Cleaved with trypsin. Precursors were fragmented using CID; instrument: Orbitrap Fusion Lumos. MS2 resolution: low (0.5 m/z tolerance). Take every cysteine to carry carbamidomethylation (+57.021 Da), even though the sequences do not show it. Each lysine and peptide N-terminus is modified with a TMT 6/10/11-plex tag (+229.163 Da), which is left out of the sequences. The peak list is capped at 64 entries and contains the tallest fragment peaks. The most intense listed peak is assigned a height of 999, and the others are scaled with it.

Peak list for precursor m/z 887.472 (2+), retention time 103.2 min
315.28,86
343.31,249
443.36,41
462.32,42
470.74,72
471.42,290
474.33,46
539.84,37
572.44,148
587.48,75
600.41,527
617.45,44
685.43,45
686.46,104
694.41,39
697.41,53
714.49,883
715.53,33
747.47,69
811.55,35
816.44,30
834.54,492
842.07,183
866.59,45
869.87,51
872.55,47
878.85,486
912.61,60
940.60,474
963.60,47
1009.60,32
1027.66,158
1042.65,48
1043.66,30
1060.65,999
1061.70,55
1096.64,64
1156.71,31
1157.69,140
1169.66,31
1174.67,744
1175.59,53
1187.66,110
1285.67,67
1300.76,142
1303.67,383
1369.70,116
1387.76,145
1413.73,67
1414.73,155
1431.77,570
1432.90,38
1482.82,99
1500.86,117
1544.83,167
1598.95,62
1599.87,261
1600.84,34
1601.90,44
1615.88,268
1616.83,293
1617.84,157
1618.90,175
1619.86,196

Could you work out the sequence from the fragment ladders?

The precursor at m/z 887.472 with charge 2+ has a neutral mass of 1772.929 Da.

y ions: C-terminus first, starting mass water plus a proton (19.018):
y? 474.33: +455.31 = an open gap
y? 587.48: +113.15 = L/I
y? 747.47: +159.99 = C(+57.02)
y? 834.54: +87.07 = S
y? 963.60: +129.06 = E
y? 1060.65: +97.05 = P
y? 1174.67: +114.02 = N
y? 1303.67: +129.00 = E
y? 1431.77: +128.10 = Q
From the final y ion to the full peptide (MH+): 342.17 = L/I with the terminal +229.16

The b ladder begins at 1.007 (a proton) and is read from the N-terminus:
b1 343.31: +342.30 = L/I with the terminal +229.16
b2 471.42: +128.11 = Q
b3 600.41: +128.99 = E
b4 714.49: +114.08 = N
b5 811.55: +97.06 = P
b6 940.60: +129.05 = E
b7 1027.66: +87.06 = S
b8 1187.66: +160.00 = C(+57.02)
b9 1300.76: +113.10 = L/I
b10 1387.76: +87.00 = S
b11 1500.86: +113.10 = L/I
b12 1599.87: +99.01 = V
(MH+ - H2O) less the final b ion: 156.06 = R

matched_peptide = LQENPESCLSIVR; calculated_mass = 1772.929 Da. Caveat: nothing in these steps tells L from I.

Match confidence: 0.99
Ion assignments: 315.28 -> a1, 343.31 -> b1, 443.36 -> a2, 471.42 -> b2, 474.33 -> y4, 572.44 -> a3, 587.48 -> y5, 600.41 -> b3, 686.46 -> a4, 697.41 -> b4-NH3, 714.49 -> b4, 715.53 -> b4 iso1, 747.47 -> y6, 811.55 -> b5, 816.44 -> y7-H2O, 834.54 -> y7, 878.85 -> prec-H2O^2+, 912.61 -> a6, 940.60 -> b6, 963.60 -> y8, 1009.60 -> b7-H2O, 1027.66 -> b7, 1042.65 -> y9-H2O, 1060.65 -> y9, 1061.70 -> y9 iso1, 1156.71 -> y10-H2O, 1157.69 -> y10-NH3, 1169.66 -> b8-H2O, 1174.67 -> y10, 1175.59 -> y10 iso1, 1187.66 -> b8, 1285.67 -> y11-H2O, 1300.76 -> b9, 1303.67 -> y11, 1369.70 -> b10-H2O, 1387.76 -> b10, 1413.73 -> y12-H2O, 1414.73 -> y12-NH3, 1431.77 -> y12, 1432.90 -> y12 iso1, 1482.82 -> b11-H2O, 1500.86 -> b11, 1599.87 -> b12, 1600.84 -> b12 iso1